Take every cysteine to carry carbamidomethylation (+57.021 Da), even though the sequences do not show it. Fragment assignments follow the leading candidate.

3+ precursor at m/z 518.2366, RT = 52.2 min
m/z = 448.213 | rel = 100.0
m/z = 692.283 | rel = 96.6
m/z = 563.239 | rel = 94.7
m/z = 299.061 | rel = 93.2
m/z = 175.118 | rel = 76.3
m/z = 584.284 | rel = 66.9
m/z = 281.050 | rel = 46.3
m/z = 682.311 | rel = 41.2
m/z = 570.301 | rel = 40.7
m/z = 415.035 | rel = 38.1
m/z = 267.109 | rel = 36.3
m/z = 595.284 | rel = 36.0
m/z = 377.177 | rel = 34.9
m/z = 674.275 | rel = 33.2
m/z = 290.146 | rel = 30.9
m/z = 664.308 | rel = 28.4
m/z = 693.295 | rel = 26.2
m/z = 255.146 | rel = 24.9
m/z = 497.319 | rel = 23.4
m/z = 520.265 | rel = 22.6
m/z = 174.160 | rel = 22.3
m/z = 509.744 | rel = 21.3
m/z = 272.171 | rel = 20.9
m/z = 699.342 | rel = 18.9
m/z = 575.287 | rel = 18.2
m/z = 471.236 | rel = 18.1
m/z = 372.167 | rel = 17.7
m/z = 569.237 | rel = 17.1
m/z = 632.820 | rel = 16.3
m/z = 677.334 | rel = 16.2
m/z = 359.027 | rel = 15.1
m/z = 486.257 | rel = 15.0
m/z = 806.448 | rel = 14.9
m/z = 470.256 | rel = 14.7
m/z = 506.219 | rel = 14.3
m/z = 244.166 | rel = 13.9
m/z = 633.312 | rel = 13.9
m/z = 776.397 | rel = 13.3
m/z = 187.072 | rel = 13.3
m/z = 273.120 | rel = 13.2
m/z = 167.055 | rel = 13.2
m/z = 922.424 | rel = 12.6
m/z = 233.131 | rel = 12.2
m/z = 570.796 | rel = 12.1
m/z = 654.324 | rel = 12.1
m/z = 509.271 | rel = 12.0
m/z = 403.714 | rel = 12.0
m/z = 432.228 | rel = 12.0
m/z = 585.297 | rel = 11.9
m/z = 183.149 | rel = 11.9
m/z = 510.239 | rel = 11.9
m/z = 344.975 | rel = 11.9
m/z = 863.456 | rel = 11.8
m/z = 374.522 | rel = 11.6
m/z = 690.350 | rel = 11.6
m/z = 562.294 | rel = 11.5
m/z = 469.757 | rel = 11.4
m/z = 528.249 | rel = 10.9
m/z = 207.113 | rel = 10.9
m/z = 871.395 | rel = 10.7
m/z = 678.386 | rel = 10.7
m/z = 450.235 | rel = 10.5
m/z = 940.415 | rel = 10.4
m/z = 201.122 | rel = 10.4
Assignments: 175.12 -> y1 +R, 290.15 -> y2 +D, 377.18 -> y3 +S, 448.21 -> y4 +A, 595.28 -> y5 +F, 682.31 -> y6 +S, 372.17 -> b3 +FSH, 471.24 -> b4 +V, 570.30 -> b5 +V, 871.40 -> b8 +GED, 273.12 -> y2-NH3, 664.31 -> y6-H2O, 940.42 -> b9-H2O, 207.11 -> a2
Interpretation: FSHVVGEDSFASDR [99%]
Elemental formula: C67H97N19O24; Calculated mass: 1551.6954 Da; Precursor error: -4.8 ppm; Intensity explained: 29%; Bond coverage: 9 of 13; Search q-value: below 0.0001; Taxon: Cricetulus griseus; Order not fixed by the main ion series: F1-H3, G6-D8

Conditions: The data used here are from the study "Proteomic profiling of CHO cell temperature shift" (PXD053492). Source organism: Cricetulus griseus. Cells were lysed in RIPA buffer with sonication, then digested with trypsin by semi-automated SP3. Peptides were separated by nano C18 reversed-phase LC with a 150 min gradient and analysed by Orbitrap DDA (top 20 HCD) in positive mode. Experimental condition: strain: CHO-K1 (monoclonal antibody producing); material: cells; medium: SFM-II; treatment: 37 °C (no shift). The proteins underwent trypsin digestion. MS instrument: Orbitrap Eclipse | fragmentation: HCD.